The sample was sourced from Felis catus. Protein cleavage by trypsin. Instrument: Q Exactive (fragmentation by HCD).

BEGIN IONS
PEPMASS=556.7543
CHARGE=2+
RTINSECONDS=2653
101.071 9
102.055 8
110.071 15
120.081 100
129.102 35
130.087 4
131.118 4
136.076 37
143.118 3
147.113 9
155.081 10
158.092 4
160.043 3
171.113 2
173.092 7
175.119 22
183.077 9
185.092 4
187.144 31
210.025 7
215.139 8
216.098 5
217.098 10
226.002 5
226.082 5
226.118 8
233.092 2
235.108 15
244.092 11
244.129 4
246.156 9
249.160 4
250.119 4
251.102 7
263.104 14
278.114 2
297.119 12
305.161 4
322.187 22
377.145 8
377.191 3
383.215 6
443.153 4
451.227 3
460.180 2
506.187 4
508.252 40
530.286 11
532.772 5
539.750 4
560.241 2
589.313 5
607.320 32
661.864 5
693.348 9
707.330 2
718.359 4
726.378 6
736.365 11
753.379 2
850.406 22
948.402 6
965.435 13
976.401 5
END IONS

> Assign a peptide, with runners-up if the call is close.
1. FDNEVGEFR, secure, 99%

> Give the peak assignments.
120.081 (immonium F), 508.252 (y4), 607.320 (y5), 175.119 (y1), 850.406 (y7), 322.187 (y2), 235.108 (a2), 263.104 (b2), 965.435 (y8), 736.365 (y6), 244.092 (int. NE), 377.145 (b3), 102.055 (immonium E), 948.402 (y8-17), 216.098 (int. NE-28), 226.082 (int. NE-18), 589.313 (y5-18), 718.359 (y6-18), 305.161 (y2-17), 506.187 (b4), 158.092 (y1-17), 451.227 (y3)

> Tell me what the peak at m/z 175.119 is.
The ion y1 accounts for m/z 175.119: the last residue (R), charge 1+.

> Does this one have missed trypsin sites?
The peptide contains none.

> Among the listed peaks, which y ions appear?
y1, y2, y3, y4, y5, y6, y7 and y8.